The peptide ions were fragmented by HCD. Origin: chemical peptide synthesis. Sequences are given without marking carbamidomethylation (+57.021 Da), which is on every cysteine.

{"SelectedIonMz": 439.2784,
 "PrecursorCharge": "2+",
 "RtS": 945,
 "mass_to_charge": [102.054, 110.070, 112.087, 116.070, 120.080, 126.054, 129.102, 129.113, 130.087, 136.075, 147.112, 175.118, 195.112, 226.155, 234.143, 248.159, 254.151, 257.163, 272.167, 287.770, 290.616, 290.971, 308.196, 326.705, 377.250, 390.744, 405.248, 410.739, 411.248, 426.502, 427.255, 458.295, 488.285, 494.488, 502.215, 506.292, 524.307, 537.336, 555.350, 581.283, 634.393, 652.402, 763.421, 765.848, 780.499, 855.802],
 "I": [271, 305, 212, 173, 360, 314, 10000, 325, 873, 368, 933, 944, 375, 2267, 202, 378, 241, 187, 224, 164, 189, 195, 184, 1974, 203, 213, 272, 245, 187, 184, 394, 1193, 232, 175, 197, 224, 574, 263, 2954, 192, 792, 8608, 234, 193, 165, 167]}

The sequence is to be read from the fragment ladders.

In neutral form, the 2+ precursor at m/z 439.2784 has a mass of 876.542 Da.

Beginning at water plus a proton (19.018), read the y ions from the C-terminus:
y1 147.112: +128.094 = K
y2 248.159: +101.047 = T
y4 458.295: +210.136 = tentatively L/I + P, order unknown
y5 555.350: +97.055 = P
y6 652.402: +97.052 = P
y7 780.499: +128.097 = K
Interval from the last y ion to the full peptide (MH+): 97.05 = P

From these steps alone: PKPP[210.136]TK.

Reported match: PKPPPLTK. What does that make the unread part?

210.136 Da is PL, whose residues add up to 210.137.
Whole peptide: calculated 876.543 Da, measured 876.542.

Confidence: high
Matched peaks:
147.112  y1
248.159  y2
458.295  y4
555.350  y5
652.402  y6
326.705  y6++
780.499  y7
226.155  b2
129.102  y1-H2O
130.087  y1-NH3
537.336  y5-H2O
634.393  y6-H2O
195.112  internal PP
308.196  internal PPL
405.248  internal PPPL